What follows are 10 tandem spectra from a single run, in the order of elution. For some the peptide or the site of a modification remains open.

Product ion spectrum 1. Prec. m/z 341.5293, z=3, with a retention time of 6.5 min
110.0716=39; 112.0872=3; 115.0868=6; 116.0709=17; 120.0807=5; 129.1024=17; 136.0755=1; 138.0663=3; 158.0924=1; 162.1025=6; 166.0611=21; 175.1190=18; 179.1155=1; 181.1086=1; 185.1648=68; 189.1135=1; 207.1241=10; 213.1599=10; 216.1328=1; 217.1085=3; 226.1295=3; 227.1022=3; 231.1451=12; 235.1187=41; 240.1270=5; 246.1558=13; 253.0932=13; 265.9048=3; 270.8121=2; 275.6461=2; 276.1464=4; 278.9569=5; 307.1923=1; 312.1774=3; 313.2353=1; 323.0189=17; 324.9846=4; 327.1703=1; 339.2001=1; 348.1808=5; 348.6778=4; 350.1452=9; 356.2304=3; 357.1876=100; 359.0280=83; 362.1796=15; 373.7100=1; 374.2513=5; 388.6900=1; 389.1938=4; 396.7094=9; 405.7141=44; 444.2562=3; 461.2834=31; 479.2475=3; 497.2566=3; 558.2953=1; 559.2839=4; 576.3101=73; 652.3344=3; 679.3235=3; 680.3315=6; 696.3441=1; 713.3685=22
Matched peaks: 110.07 is imm. H | 112.09 is imm. R-NH3 | 158.09 is y1-NH3 | 175.12 is y1 | 179.12 is y3-NH3^2+ | 185.16 is a2 | 207.12 is int. PH-CO | 213.16 is b2 | 216.13 is int. SK | 231.15 is y4^2+ | 235.12 is int. PH | 246.16 is y2 | 253.09 is int. HD | 270.81 is y7^3+ | 348.18 is y6-H2O^2+ | 348.68 is y6-NH3^2+ | 350.15 is int. PHD | 357.19 is y6^2+ | 374.25 is y3 | 396.71 is y7-H2O^2+ | 405.71 is y7^2+ | 444.26 is y4-NH3 | 461.28 is y4 | 558.30 is y5-H2O | 559.28 is y5-NH3 | 576.31 is y5 | 696.34 is y6-NH3 | 713.37 is y6
First choice: VLPHDSKAR
Confidence in the match: 99%
Theoretical neutral mass: 1021.5669 Da
Matched intensity: 68%
Measured neutral mass: 1021.566 Da
Order not shown by the fragments: V1-L2

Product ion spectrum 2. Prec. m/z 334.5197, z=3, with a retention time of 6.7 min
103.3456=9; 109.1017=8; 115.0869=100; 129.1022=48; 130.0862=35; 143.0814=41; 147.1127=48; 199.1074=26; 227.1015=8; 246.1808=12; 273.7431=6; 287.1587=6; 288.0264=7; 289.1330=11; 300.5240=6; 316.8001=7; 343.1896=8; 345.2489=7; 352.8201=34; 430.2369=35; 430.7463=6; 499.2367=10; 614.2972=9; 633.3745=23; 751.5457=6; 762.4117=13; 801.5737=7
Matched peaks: 115.09 is a2 | 129.10 is y1-H2O | 130.09 is y1-NH3 | 143.08 is b2 | 147.11 is y1 | 199.11 is int. PE-CO | 227.10 is int. PE | 246.18 is y2 | 287.16 is y7^3+ | 289.13 is int. C(cam)K | 345.25 is y3 | 430.24 is y7^2+ | 614.30 is int. PEC(cam)KV | 633.37 is y5 | 762.41 is y6
First choice: AAPEC(cam)KVVK
Confidence in the match: 99%
Theoretical neutral mass: 1000.5376 Da
Matched intensity: 79%
Measured neutral mass: 1000.537 Da
Order not shown by the fragments: C5-K6

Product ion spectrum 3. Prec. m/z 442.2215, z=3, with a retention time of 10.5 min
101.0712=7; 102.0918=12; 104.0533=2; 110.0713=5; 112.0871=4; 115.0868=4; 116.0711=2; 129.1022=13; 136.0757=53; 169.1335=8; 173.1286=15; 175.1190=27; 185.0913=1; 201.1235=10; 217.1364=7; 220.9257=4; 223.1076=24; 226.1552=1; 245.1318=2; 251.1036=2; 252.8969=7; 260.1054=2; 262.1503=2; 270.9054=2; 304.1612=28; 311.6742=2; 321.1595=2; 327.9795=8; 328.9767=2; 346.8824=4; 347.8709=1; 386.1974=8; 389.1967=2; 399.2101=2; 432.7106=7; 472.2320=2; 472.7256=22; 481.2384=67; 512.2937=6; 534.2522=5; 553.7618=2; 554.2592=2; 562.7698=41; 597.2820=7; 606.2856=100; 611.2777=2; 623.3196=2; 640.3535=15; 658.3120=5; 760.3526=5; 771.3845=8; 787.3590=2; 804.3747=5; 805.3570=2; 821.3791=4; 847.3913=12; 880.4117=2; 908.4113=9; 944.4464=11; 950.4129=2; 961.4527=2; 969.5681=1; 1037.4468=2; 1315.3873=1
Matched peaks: 112.09 is imm. R-NH3 | 136.08 is imm. Y | 173.13 is a2 | 175.12 is y1 | 185.09 is int. PS | 201.12 is b2 | 223.11 is int. SY-CO | 251.10 is int. SY | 304.16 is y2 | 321.16 is y8^3+ | 389.20 is y6^2+ | 432.71 is y7^2+ | 472.23 is y8-H2O^2+ | 472.73 is y8-NH3^2+ | 481.24 is y8^2+ | 534.25 is y4 | 553.76 is y9-H2O^2+ | 554.26 is y9-NH3^2+ | 562.77 is y9^2+ | 597.28 is y10-H2O^2+ | 606.29 is y10^2+ | 658.31 is int. PSSRTE | 760.35 is y6-NH3 | 847.39 is y7-NH3 | 944.45 is y8-NH3
First choice: ISYPSSRTEER
Confidence in the match: 99%
Theoretical neutral mass: 1323.6419 Da
Matched intensity: 73%
Measured neutral mass: 1323.643 Da
Order not shown by the fragments: S6-R7, T8-E9

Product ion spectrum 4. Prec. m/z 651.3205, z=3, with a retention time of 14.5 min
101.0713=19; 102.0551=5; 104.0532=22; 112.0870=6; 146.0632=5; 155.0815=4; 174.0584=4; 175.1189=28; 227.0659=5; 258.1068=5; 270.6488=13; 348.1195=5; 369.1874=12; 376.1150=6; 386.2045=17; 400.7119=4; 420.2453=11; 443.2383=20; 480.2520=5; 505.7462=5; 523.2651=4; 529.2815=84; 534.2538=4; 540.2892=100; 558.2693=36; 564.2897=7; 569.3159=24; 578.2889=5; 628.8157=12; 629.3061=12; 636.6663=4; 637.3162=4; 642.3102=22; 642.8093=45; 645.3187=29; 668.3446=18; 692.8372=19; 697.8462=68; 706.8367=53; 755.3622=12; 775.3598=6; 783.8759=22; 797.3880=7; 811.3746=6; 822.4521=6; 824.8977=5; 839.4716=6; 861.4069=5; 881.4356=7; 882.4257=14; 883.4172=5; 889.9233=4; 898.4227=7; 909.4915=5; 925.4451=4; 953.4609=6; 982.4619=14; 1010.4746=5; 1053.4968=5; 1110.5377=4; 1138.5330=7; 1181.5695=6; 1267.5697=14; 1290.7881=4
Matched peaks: 101.07 is imm. Q | 102.06 is imm. E | 104.05 is imm. M | 112.09 is imm. R-NH3 | 155.08 is int. PG | 175.12 is y1 | 258.11 is int. EQ | 270.65 is y6^2+ | 369.19 is y4-NH3 | 386.20 is b6^2+ | 443.24 is y5 | 505.75 is b10-NH3^2+ | 523.27 is y6-NH3 | 534.25 is b11-NH3^2+ | 540.29 is y6 | 578.29 is b12^2+ | 642.81 is b13^2+ | 645.32 is precursor-H2O^3+ | 668.34 is y7 | 697.85 is y16^2+ | 706.84 is b14^2+ | 755.36 is b15^2+ | 775.36 is b16-NH3^2+ | 783.88 is b16^2+ | 797.39 is y8 | 881.44 is b8-H2O | 882.43 is b8-NH3 | 925.45 is y10 | 953.46 is b9-NH3 | 982.46 is y11 | 1053.50 is y12 | 1138.53 is b12-NH3 | 1181.57 is y14
First choice: (carb)-MIRNGRGAAGGAEQPGPGGR
Confidence in the match: 90%
Theoretical neutral mass: 1950.9555 Da
Matched intensity: 63%
Measured neutral mass: 1950.940 Da
Order not shown by the fragments: M1-N4, G5-R6, G7-A8, G11-A12, P17-G19

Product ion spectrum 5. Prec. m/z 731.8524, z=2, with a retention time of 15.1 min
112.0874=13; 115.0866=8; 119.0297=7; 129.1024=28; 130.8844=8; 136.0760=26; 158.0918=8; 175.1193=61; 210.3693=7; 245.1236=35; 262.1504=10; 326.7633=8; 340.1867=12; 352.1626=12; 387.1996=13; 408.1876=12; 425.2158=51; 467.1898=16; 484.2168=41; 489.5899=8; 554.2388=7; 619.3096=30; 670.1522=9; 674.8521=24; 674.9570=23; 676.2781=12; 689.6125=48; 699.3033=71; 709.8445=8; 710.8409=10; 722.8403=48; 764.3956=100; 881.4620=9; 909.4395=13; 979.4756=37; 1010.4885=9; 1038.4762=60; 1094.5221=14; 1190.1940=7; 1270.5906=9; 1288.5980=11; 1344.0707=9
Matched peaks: 112.09 is imm. R-NH3 | 136.08 is imm. Y | 158.09 is y1-NH3 | 175.12 is y1 | 245.12 is y2-NH3 | 262.15 is y2 | 340.19 is int. PLE | 352.16 is b3-NH3 | 408.19 is y3-NH3 | 425.22 is y3 | 467.19 is b4-NH3 | 484.22 is b4 | 699.30 is b6 | 722.84 is precursor-H2O^2+ | 764.40 is y6 | 909.44 is b8 | 979.48 is y8 | 1010.49 is a9 | 1038.48 is b9 | 1094.52 is y9 | 1270.59 is b11-H2O | 1288.60 is b11
First choice: (pyro)-QTRDSQPLEYSR
Confidence in the match: 99%
Theoretical neutral mass: 1461.6848 Da
Matched intensity: 70%
Measured neutral mass: 1461.690 Da
Order not shown by the fragments: Q1-R3, S5-Q6, P7-L8

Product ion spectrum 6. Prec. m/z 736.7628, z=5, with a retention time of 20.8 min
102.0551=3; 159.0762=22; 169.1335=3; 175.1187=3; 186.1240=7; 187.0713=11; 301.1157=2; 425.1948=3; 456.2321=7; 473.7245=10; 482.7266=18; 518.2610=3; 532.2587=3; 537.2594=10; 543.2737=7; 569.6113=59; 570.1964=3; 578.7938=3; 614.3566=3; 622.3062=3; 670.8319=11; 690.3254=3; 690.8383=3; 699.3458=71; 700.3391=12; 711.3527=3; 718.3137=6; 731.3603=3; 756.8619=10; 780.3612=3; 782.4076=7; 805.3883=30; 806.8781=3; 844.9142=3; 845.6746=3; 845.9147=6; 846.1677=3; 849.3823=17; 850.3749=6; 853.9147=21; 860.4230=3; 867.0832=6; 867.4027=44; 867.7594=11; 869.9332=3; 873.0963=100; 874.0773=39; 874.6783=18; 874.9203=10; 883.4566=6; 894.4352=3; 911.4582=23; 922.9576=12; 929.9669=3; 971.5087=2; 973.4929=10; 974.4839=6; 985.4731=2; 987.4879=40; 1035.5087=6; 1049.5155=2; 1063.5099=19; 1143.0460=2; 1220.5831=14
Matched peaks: 102.06 is imm. E | 159.08 is a2 | 175.12 is y1 | 187.07 is b2 | 301.12 is b4 | 425.19 is b9-H2O^2+ | 473.72 is b10-H2O^2+ | 482.73 is b10^2+ | 532.26 is b11^2+ | 537.26 is y17^3+ | 543.27 is y11^2+ | 569.61 is y18^3+ | 578.79 is y12^2+ | 622.31 is y13^2+ | 670.83 is y14^2+ | 690.84 is y15-NH3^2+ | 699.35 is y15^2+ | 711.35 is y7-NH3 | 756.86 is y16^2+ | 780.36 is b8 | 805.39 is y17^2+ | 844.91 is y18-H2O^2+ | 849.38 is b9-H2O | 850.37 is b9-NH3 | 853.91 is y18^2+ | 867.40 is b9 | 873.10 is y27^3+ | 922.96 is b19^2+ | 987.49 is b20^2+ | 1063.51 is b11
First choice: DAGGPRPESPVPAGRASLEEPPDGPSAGQATGPGEGRR
Confidence in the match: 90%
Theoretical neutral mass: 3678.7735 Da
Matched intensity: 70%
Measured neutral mass: 3678.778 Da
Order not shown by the fragments: D1-A2, P5-E8, P12-E19, G28-R37

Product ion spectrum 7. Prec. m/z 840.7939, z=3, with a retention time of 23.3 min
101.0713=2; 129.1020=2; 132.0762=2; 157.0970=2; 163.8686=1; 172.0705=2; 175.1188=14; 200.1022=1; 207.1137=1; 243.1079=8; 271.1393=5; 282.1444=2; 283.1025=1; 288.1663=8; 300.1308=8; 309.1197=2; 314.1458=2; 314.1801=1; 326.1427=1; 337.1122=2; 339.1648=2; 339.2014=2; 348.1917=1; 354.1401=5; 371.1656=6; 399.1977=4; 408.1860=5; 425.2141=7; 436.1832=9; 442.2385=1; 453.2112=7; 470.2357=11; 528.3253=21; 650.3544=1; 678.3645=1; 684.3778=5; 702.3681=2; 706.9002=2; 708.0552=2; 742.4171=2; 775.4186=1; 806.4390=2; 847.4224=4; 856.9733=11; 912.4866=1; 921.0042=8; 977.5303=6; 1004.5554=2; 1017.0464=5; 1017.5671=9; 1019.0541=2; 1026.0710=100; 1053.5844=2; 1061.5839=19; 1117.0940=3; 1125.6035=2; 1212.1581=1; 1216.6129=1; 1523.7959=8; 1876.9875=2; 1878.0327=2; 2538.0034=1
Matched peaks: 101.07 is imm. Q | 129.10 is a2 | 157.10 is b2 | 172.07 is int. GN | 175.12 is y1 | 200.10 is int. QA | 243.11 is int. NQ | 271.14 is b3 | 300.13 is int. GNQ | 314.15 is int. NQA | 339.20 is int. PLQ | 371.17 is int. GNQA | 399.20 is b4 | 442.24 is a5 | 453.21 is b5-NH3 | 470.24 is b5 | 528.33 is y5 | 650.35 is y12^2+ | 706.90 is y13^2+ | 742.42 is y14^2+ | 806.44 is y15^2+ | 856.97 is y16^2+ | 912.49 is y17-NH3^2+ | 921.00 is y17^2+ | 977.53 is y18^2+ | 1017.57 is y19-NH3^2+ | 1026.07 is y19^2+ | 1053.58 is y10-NH3 | 1061.58 is y20^2+ | 1117.09 is y21-NH3^2+ | 1125.60 is y21^2+ | 1878.03 is b18
First choice: VGNQAPLQTQALQTASLRDGPAKR
Confidence in the match: 99%
Theoretical neutral mass: 2519.3568 Da
Matched intensity: 75%
Measured neutral mass: 2519.360 Da
Order not shown by the fragments: V1-G2, Q13-R18, G20-K23

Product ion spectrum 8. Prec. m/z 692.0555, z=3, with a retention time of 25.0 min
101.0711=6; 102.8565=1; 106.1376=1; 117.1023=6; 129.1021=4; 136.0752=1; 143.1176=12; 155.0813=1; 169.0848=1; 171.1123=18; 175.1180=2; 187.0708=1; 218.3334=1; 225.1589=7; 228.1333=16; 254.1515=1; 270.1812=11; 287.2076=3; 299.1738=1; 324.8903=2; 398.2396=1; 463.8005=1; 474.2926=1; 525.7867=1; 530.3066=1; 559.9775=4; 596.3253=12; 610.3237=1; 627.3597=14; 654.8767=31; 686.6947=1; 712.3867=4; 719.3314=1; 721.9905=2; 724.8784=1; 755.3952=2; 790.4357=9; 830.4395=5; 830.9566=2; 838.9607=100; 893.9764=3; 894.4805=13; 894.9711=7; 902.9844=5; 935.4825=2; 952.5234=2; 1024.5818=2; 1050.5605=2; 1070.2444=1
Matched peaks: 101.07 is imm. Q | 143.12 is a2 | 155.08 is int. PG | 171.11 is b2 | 175.12 is y1 | 228.13 is int. VQ | 254.15 is int. PGV | 270.18 is b3 | 398.24 is b4 | 525.79 is b10^2+ | 530.31 is y5 | 610.32 is y6-NH3 | 627.36 is y6 | 654.88 is y12^2+ | 712.39 is y13^2+ | 790.44 is y15^2+ | 830.44 is y16-NH3^2+ | 838.96 is y16^2+ | 893.98 is y17-H2O^2+ | 902.98 is y17^2+ | 952.52 is y18^2+ | 1024.58 is y10 | 1050.56 is b10
First choice: GLVQPGVDQRGLVQPGAVQR
Confidence in the match: 99%
Theoretical neutral mass: 2073.1443 Da
Matched intensity: 76%
Measured neutral mass: 2073.145 Da
Order not shown by the fragments: G1-L2, G6-V7, Q9-R10, G11-Q14, G16-Q19

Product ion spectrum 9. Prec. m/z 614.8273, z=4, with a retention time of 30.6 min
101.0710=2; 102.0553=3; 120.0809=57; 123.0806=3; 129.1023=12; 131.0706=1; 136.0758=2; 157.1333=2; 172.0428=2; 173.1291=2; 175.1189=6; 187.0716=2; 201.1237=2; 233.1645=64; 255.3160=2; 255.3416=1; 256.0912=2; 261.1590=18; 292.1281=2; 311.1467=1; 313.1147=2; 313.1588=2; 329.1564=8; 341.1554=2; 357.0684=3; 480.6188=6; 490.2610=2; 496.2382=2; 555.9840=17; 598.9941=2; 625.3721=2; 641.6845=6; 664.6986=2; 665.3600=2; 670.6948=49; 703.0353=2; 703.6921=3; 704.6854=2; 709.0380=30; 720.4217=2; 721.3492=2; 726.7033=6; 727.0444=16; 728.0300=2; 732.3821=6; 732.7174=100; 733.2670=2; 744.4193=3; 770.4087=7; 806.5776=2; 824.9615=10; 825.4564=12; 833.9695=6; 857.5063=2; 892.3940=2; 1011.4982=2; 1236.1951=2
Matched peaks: 101.07 is imm. Q | 102.06 is imm. E | 120.08 is imm. F | 173.13 is int. SL-CO | 175.12 is y1 | 187.07 is int. AN(deam) | 201.12 is int. SL | 233.16 is a2 | 261.16 is b2 | 480.62 is y13^3+ | 555.98 is y15^3+ | 598.99 is y16^3+ | 641.68 is y17^3+ | 670.69 is y18^3+ | 709.04 is y19^3+ | 720.42 is y13^2+ | 732.72 is y20^3+ | 770.41 is y21^3+ | 824.96 is y15-NH3^2+ | 825.46 is y15-NH3^2+ isotope
First choice: FIAN(deam)SQEPEIRLTSSLPRSPGR
Confidence in the match: 50%
Other candidates: FIANSQ(deam)EPEIRLTSSLPRSPGR (40%)
Measured neutral mass: 2455.280 Da

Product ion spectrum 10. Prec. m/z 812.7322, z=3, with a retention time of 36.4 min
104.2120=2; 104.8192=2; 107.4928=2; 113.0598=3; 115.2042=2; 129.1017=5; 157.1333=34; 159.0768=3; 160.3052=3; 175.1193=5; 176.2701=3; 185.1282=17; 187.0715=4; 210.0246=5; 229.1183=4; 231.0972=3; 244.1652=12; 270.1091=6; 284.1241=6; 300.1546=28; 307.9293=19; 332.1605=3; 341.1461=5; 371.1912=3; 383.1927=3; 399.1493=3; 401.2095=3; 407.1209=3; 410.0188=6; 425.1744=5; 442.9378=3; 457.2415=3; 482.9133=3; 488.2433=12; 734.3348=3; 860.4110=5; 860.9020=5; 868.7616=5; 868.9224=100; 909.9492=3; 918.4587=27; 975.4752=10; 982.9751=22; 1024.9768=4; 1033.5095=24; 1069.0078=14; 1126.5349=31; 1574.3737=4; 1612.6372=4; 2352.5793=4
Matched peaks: 157.13 is a2 | 159.08 is int. DA-CO | 175.12 is y1 | 185.13 is b2 | 187.07 is int. DA | 229.12 is int. LD | 231.10 is int. TE | 300.15 is b3 | 332.16 is int. PFS | 371.19 is b4 | 488.24 is y7^2+ | 860.41 is y14-NH3^2+ | 868.92 is y14^2+ | 909.95 is y15-NH3^2+ | 918.46 is y15^2+ | 975.48 is y7 | 982.98 is y16^2+ | 1024.98 is y17-NH3^2+ | 1033.51 is y17^2+ | 1069.01 is y18^2+ | 1126.53 is y19^2+
First choice: ALDATEVPFSITTDNLQC(cam)RER
Confidence in the match: 90%
Theoretical neutral mass: 2435.1751 Da
Matched intensity: 73%
Measured neutral mass: 2435.175 Da
Order not shown by the fragments: A1-L2, P8-D14, N15-E20

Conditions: The sample was taken from Homo sapiens. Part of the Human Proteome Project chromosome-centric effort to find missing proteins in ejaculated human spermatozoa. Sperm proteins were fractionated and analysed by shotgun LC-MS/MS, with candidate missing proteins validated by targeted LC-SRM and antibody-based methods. Conditions of this sample: material: ejaculated spermatozoa. Digestion protease: trypsin. Fragmentation | HCD.